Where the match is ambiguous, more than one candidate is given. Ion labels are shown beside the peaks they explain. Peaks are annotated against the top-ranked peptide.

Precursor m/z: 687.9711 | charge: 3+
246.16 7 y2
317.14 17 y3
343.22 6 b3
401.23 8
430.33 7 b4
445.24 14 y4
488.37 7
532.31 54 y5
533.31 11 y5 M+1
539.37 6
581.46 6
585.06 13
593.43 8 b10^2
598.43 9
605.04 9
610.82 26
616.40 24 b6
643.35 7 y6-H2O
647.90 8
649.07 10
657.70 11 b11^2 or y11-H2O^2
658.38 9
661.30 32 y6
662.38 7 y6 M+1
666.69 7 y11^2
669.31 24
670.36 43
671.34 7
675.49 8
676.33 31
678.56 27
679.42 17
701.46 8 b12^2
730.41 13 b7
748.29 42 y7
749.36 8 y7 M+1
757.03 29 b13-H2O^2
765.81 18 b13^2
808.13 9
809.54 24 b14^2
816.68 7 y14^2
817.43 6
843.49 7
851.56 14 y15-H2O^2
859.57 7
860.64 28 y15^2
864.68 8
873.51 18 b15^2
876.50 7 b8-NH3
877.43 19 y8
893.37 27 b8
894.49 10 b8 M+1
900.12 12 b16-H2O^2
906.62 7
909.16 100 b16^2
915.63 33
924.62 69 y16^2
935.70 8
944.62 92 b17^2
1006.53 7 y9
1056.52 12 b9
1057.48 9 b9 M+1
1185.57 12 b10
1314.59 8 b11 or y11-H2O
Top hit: TIQSGENYYEESESQAAR
Match confidence: 0.99
Not ruled out: none
Mods: none; Calculated monoisotopic mass: 2060.8923 Da; Mass error: -0.4 ppm; Cleavages seen: 15 of 17; Measured neutral mass: 2060.891 Da

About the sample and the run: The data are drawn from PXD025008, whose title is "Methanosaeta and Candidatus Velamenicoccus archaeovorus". Conditions of this sample: run type: fraction series; organism: Methanosaeta and Candidatus Velamenicoccus archaeovorus (enrichment culture); material: cells; medium: methanogenic medium with limonene as carbon source; fraction: gel slice 10. Digest: trypsin. Fragmentation: CID; instrument: LTQ Orbitrap Velos. Fragment masses are of low resolution, good to about 0.5 m/z.